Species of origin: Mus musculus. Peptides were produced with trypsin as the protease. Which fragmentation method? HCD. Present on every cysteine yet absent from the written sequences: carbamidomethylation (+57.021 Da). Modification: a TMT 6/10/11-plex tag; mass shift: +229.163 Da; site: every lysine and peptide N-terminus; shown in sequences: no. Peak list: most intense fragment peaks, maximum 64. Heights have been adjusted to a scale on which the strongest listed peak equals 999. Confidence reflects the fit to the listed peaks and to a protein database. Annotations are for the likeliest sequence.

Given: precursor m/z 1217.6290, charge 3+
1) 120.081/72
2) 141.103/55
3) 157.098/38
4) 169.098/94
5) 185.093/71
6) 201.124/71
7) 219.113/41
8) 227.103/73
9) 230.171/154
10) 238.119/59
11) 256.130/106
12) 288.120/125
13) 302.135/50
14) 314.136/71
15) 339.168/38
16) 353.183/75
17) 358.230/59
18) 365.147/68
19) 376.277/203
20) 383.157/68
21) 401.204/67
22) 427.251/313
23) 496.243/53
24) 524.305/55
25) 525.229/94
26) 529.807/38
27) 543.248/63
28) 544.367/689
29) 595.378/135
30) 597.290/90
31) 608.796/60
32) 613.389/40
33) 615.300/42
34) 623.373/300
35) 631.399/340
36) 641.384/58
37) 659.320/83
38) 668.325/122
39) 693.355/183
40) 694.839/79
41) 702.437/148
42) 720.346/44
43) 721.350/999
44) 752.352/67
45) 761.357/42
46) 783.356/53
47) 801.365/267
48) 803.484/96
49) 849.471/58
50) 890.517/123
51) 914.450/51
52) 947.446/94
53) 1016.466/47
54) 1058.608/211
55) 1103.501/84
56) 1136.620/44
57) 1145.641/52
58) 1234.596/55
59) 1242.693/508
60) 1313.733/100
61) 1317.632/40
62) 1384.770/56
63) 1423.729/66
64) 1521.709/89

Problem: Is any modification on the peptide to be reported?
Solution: Yes, the peptide bears phosphorylation on S3.

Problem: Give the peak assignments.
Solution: 376.28 y1, 544.37 y3, 631.40 y4, 702.44 y5, 803.48 y6, 890.52 y7, 1058.61 y9, 529.81 y9++, 1145.64 y10, 1242.69 y11, 1313.73 y12, 1384.77 y13, 358.23 b2, 525.23 b3, 721.35 b5, 947.45 b7, 1234.60 b10, 1521.71 b13, 613.39 y4-H2O, 427.25 b3-H3PO4, 524.31 b4-H3PO4, 623.37 b5-H3PO4, 849.47 b7-H3PO4, 1016.47 b8-H2O, 1103.50 b9-H2O, 1136.62 b10-H3PO4, 1317.63 b11-H2O, 1423.73 b13-H3PO4, 693.36 a5, 141.10 internal-AP-CO, 157.10 internal-PS-CO, 169.10 internal-AP, 185.09 internal-PS, 201.12 internal-SL, 219.11 internal-AF, 227.10 internal-PE, 238.12 internal-APS-H2O, 256.13 internal-APS, 288.12 internal-TAD, 302.14 internal-SVD, 314.14 internal-PES, 353.18 internal-APSP, 401.20 internal-LTAD, 597.29 internal-PVPESS, 615.30 internal-PESSLT, 120.08 immonium F, 230.17 tag ion

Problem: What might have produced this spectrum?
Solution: GAS[Phospho]PVPESSLTADLLSVDAFAAPSPASTASPAK - high, 99%

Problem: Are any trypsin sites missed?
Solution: Missed sites: 0.